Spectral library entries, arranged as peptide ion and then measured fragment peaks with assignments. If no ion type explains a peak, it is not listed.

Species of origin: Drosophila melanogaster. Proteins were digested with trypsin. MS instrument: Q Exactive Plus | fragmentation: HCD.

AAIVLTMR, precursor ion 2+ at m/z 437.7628
72.082 14.6 (Imm-V), 74.061 4.4 (Imm-T), 86.097 100.0 (Imm-L/I), 104.053 1.2 (Imm-M), 112.087 1.8 (Imm-R-NH3), 115.087 10.2 (a2), 143.082 8.1 (b2), 157.134 3.6 (internal AI-CO),
158.093 1.5 (y1-NH3), 175.119 8.8 (y1), 185.129 2.0 (internal AI), 185.165 12.3 (internal IV-CO), 187.144 4.9 (internal LT-CO), 197.129 1.1 (internal LT-H2O), 213.160 6.8 (internal IV), 215.139 2.0 (internal LT),
256.166 12.0 (b3), 306.160 1.6 (y2), 327.238 1.1 (a4), 355.234 2.0 (b4), 407.207 7.6 (y3), 502.280 1.3 (y4-H2O), 520.292 27.9 (y4), 619.360 29.2 (y5),
732.445 8.3 (y6)
Probability correct: 99%

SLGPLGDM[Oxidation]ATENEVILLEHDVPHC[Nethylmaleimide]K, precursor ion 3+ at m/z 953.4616
201.124 21.9 (b2), 211.144 11.8 (internal PL), 258.145 14.6 (b3), 268.165 18.1 (internal LGP), 325.187 11.0 (internal GPLG), 337.187 10.3 (b4-H2O), 375.170 33.3 (y2), 440.287 15.3 (a5),
450.273 12.2 (b5-H2O), 468.281 11.3 (b5), 480.722 13.8 (y7^2), 512.228 11.4 (y3), 609.281 100.0 (y4), 658.329 10.9 (y10^2), 708.348 28.3 (y5), 714.870 9.8 (y11^2),
715.370 9.9 (y11^2 13C), 867.749 69.5 (y22^3), 886.756 88.0 (y23^3), 947.453 18.7 (precursor-H2O^3), 950.472 10.0 (y15^2), 960.436 31.5 (y7), 1000.991 32.3 (y16^2), 1036.503 22.4 (y17^2),
1078.028 9.7 (y18-CH4SO^2), 1089.476 37.5 (y8), 1110.026 24.5 (y18^2), 1135.542 10.9 (y19-CH4SO^2), 1164.051 23.8 (y20-CH4SO^2), 1167.538 20.3 (y19^2), 1187.545 11.4 (y20-NH3^2), 1196.052 66.4 (y20^2),
1202.563 33.7 (y9), 1252.594 15.8 (y21^2), 1301.122 10.5 (y22^2), 1315.649 37.0 (y10), 1329.631 25.0 (y23^2), 1428.729 23.9 (y11)
Probability correct: 99%

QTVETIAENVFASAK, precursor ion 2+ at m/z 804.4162
120.081 69.0 (Imm-F), 129.103 49.0 (y1-H2O), 130.087 21.3 (y1-NH3), 147.113 38.8 (y1), 197.129 13.5 (internal TI-H2O), 201.123 20.9 (y2-NH3), 202.119 13.2 (a2), 212.103 32.6 (b2-H2O),
213.087 25.2 (b2-NH3), 215.139 14.2 (internal TI), 229.119 16.7 (internal VE), 230.114 31.1 (b2), 305.182 18.4 (y3), 311.172 23.5 (b3-H2O), 312.156 30.3 (b3-NH3), 329.182 23.2 (b3),
376.219 20.7 (y4), 440.216 15.8 (b4-H2O), 441.199 10.2 (b4-NH3), 458.225 10.5 (b4), 523.289 24.2 (y5), 541.262 15.5 (b5-H2O), 542.244 12.7 (b5-NH3), 736.399 21.1 (y7),
795.414 68.9 (precursor-H2O^2), 865.442 31.8 (y8), 936.480 100.0 (y9), 1049.563 36.0 (y10), 1150.612 45.6 (y11), 1279.656 37.3 (y12), 1378.726 22.3 (y13)
Probability correct: 99%

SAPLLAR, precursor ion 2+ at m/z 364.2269
60.045 7.5 (a1), 70.066 54.0 (Imm-P), 86.097 58.5 (Imm-L/I), 112.087 7.2 (Imm-R-NH3), 131.082 32.5 (a2), 158.093 4.0 (y1-NH3), 159.077 11.7 (b2), 175.119 19.7 (y1),
183.149 16.4 (internal PL-CO), 211.145 12.4 (internal PL), 246.157 2.9 (y2), 285.192 100.0 (y5^2), 359.241 26.8 (y3), 472.324 16.5 (y4), 569.378 23.6 (y5)
Probability correct: 98%